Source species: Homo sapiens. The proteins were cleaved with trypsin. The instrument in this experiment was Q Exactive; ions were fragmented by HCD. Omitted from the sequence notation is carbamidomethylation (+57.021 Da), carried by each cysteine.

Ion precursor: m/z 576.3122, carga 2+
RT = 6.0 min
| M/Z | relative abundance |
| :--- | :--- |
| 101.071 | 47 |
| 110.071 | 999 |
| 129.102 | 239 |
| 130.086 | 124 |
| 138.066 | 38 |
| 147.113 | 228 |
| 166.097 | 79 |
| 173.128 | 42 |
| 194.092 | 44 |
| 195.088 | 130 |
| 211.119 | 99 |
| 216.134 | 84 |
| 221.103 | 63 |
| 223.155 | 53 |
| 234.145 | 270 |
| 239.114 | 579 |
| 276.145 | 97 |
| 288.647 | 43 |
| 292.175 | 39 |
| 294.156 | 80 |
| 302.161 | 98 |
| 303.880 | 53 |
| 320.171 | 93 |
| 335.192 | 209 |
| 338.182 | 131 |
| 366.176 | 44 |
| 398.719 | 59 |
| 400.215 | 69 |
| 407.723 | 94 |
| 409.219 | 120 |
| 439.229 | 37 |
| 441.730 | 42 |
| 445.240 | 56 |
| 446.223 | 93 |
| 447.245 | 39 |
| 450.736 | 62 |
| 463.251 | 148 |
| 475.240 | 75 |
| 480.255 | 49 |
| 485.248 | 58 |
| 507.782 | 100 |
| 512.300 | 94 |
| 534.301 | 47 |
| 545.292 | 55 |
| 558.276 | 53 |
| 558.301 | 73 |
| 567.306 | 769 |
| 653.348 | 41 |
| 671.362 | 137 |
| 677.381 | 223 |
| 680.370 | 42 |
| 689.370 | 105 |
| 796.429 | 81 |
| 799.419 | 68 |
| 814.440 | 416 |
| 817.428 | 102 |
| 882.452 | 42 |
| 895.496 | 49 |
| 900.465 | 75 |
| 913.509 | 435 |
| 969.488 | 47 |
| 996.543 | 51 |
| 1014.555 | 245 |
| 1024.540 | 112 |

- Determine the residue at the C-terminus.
  Lysine (K)

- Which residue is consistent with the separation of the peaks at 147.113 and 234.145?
  The gap amounts to 87.032; the matching residue is serine (S) at residue mass 87.032.

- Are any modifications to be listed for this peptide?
  Negative.

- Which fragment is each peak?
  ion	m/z
y1	147.11
y2	234.15
y3	335.19
y4	463.25
y6	677.38
y7	814.44
y7(2+)	407.72
y8	913.51
y9	1014.56
y9(2+)	507.78
b2	239.11
b3	338.18
b4	475.24
b5(2+)	288.65
b6	689.37
b7	817.43
b7(2+)	409.22
y1-H2O	129.10
y1-NH3	130.09
y2-H2O	216.13
y4-H2O	445.24
y4-NH3	446.22
y7-H2O	796.43
y7-H2O(2+)	398.72
y8-H2O	895.50
y9-H2O	996.54
b2-H2O	221.10
b3-H2O	320.17
b5-H2O	558.28
b6-H2O	671.36
b7-H2O	799.42
b7-H2O(2+)	400.22
b8-H2O	900.47
b8-H2O(2+)	450.74
a2	211.12
a4	447.25
precursor-H2O(2+)	567.31
int TVHT	439.23
int HTIQ	480.26
imm Q	101.07
imm H	110.07

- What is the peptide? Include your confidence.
  * HTVHTIQTSK [confident, 99%]